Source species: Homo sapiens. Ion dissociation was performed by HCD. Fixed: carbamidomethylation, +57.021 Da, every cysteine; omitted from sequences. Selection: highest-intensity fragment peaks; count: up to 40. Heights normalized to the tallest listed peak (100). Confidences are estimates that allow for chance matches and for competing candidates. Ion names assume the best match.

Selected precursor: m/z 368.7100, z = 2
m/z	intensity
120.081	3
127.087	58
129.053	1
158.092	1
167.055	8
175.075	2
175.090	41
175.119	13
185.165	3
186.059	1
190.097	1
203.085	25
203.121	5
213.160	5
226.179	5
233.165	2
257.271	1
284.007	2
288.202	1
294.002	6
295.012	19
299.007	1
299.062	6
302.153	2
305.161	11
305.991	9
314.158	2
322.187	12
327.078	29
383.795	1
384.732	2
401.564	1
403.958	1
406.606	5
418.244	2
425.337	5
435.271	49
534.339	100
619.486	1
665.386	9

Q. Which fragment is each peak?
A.
- 534.34: y4
- 435.27: y3
- 175.09: a2
- 203.09: b2
- 175.12: y1
- 322.19: y2
- 305.16: y2-NH3
- 665.39: y5
- 213.16: VL internal
- 120.08: Imm-F
- 185.17: VL-CO internal
- 418.24: y3-NH3
- 302.15: b3
- 158.09: y1-NH3

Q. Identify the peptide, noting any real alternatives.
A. AMVLFR - 0.90

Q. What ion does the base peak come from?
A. At m/z 534.339: y4, corresponding to the last 4 residues (VLFR), charge 1+.

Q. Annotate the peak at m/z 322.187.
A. The annotation at m/z 322.187 is y2, which stands for the last 2 residues (FR), charge 1+.